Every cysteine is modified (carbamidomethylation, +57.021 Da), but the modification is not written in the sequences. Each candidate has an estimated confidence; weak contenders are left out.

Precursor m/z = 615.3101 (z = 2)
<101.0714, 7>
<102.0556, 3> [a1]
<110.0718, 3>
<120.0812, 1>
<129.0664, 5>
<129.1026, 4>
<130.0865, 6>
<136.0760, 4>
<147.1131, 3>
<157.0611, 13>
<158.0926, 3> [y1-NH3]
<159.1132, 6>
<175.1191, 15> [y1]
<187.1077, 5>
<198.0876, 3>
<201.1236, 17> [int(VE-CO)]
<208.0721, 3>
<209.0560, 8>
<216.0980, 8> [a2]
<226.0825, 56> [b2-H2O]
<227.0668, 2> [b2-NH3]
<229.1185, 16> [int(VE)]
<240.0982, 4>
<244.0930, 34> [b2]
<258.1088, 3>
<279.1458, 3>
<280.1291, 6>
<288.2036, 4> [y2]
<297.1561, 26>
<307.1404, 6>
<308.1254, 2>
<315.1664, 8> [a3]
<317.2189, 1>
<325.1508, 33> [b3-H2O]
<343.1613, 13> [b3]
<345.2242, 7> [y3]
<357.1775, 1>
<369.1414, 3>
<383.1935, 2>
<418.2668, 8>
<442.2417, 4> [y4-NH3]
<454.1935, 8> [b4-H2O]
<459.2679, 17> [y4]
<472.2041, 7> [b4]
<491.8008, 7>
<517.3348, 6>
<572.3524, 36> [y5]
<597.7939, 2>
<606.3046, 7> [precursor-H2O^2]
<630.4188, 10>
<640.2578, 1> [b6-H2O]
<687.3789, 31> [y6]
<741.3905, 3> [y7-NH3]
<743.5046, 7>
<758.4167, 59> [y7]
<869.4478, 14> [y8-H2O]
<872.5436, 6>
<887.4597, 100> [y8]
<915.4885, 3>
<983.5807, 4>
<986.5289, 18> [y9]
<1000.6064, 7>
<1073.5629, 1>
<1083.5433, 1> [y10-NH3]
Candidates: {"Q(+0.98)NVEADINGLR": "90%", "QN(+0.98)VEADINGLR": "10%"}
The site of the modification is ambiguous.
Formula: C50H84N16O20
Calculated mass: 1228.6048 Da
Cleavages seen: 9 of 10
Species: Homo sapiens
Observed mass: 1228.606 Da

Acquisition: The sample under study is from Homo sapiens. Experimental condition: material: saliva; clinical group: healthy; fraction: 2. Fragmentation was done with HCD.